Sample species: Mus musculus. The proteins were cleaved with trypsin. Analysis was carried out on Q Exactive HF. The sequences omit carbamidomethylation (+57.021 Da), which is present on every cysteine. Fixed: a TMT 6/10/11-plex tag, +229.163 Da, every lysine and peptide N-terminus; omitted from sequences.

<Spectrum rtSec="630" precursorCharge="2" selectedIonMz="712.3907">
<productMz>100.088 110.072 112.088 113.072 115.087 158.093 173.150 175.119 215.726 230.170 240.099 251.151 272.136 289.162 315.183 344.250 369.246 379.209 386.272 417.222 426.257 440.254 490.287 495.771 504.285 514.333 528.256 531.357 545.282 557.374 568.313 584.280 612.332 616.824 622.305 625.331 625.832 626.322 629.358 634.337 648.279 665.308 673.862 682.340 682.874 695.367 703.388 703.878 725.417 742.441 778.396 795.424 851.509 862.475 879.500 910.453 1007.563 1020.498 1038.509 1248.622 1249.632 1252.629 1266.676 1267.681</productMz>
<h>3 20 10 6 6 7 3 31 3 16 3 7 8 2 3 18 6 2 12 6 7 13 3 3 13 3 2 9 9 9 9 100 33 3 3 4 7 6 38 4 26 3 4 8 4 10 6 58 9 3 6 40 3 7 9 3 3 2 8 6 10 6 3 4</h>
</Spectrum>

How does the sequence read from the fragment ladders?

Precursor: m/z 712.3907; charge: 2+; neutral mass: 1422.767 Da.

y series, read from the C-terminus, starting from water plus a proton (19.018):
y1 175.119: +156.101 = R
y2 289.162: +114.043 = N
y3 417.222: +128.060 = Q
y4 545.282: +128.060 = Q
y5 682.340: +137.058 = H
y6 795.424: +113.084 = L/I
y7 910.453: +115.029 = D
y8 1038.509: +128.056 = Q
Going from the last y ion to the whole peptide (MH+): 385.27 = R with the terminal +229.16

b ladder, read from the N-terminal end, beginning with a proton (1.007):
b1 386.272: +385.265 = R with the terminal +229.16
b2 514.333: +128.061 = Q
b3 629.358: +115.025 = D
b4 742.441: +113.083 = L/I
b5 879.500: +137.059 = H
b6 1007.563: +128.063 = Q
Delta mass, final b ion to full peptide (MH+ minus water): 398.20 = a gap, not read here

The matched peptide reads RQDLHQQNR and has a calculated mass of 1422.764 Da. The mass differences alone cannot distinguish L from I.

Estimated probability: 99%
Assigned peaks:
parent-NH3++: 703.878
y6: 795.424
b3: 629.358
b3-NH3: 612.332
y1: 175.119
immonium H: 110.072
whole tag: 230.170
b5++: 440.254
b6++: 504.285
b1: 386.272
immonium R-NH3: 112.088
b4-NH3: 725.417
y4: 545.282
b5: 879.500
b7++: 568.313
y5: 682.340
y8: 1038.509
y2-NH3: 272.136
b5-NH3: 862.475
y1-NH3: 158.093
internal-LH: 251.151
y3: 417.222
parent-H2O++: 703.388
y6-NH3: 778.396
b8++: 625.331
y7: 910.453
b6-NH3++: 495.771
b8-NH3++: 616.824
b4: 742.441
b2: 514.333
y5-NH3: 665.308
b6: 1007.563
a5: 851.509
internal-LHQ: 379.209
y2: 289.162
y8-H2O: 1020.498
y4-NH3: 528.256